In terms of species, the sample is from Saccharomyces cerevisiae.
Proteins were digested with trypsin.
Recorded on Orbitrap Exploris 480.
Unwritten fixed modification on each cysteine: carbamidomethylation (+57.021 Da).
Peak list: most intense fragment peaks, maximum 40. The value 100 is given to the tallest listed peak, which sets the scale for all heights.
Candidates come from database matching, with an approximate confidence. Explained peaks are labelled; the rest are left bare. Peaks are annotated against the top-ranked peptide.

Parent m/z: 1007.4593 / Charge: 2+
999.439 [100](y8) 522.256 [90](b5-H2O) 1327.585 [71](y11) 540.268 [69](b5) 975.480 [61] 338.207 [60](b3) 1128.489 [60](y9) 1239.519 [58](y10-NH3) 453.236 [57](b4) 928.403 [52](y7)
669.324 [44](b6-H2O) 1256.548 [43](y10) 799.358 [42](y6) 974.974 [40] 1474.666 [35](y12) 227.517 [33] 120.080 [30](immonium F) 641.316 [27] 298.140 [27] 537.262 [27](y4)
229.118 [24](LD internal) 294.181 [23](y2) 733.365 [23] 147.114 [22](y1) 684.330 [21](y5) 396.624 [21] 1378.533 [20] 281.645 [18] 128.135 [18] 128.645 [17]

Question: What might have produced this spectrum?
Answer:
1. [Gln->pyro-Glu]-QLLDSFAQEAEDFNEFK - 99%

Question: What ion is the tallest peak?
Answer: m/z 999.439 corresponds to y8, i.e. the last 8 residues (AEDFNEFK), charge 1+.